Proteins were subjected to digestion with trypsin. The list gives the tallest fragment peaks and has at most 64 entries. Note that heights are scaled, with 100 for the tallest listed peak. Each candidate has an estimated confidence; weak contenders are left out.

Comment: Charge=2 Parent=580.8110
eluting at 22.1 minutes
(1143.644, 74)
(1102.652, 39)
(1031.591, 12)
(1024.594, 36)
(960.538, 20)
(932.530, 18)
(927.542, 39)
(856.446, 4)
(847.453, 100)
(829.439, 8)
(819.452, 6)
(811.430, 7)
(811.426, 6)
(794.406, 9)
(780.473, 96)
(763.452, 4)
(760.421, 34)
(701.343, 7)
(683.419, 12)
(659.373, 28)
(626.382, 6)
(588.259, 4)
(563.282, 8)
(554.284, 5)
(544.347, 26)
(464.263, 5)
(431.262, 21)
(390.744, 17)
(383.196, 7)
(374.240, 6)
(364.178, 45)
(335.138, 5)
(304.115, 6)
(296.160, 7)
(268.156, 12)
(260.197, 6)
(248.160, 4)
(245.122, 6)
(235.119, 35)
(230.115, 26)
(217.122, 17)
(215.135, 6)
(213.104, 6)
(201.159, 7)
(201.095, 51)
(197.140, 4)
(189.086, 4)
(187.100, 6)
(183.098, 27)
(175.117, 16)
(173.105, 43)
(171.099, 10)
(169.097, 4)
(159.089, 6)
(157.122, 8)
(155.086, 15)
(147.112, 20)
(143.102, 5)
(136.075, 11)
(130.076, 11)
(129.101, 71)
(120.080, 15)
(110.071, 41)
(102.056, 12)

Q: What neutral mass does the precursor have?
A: 1159.607 Da = 2 × (m/z − 1.00728).

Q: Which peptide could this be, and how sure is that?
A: EAISTDIGNIK
Confidence: 99%
Close rivals: none

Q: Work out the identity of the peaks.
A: 147.112 (y1 +K) | 260.197 (y2 +I) | 374.240 (y3 +N) | 431.262 (y4 +G) | 544.347 (y5 +I) | 659.373 (y6 +D) | 760.421 (y7 +T) | 847.453 (y8 +S) | 960.538 (y9 +I) | 129.101 (y1-H2O) | 829.439 (y8-H2O) | 296.160 (b3-H2O) | 383.196 (b4-H2O) | 102.056 (a1) | 304.115 (internal-STD)

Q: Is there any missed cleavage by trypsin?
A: There are none.

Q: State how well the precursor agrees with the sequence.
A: Against the calculated m/z of 580.8115, the error is -0.9 ppm.

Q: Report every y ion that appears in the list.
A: y1, y2, y3, y4, y5, y6, y7, y8 and y9.

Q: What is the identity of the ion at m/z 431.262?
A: Assignment for m/z 431.262: y4, i.e. the last 4 residues (GNIK), charge 1+.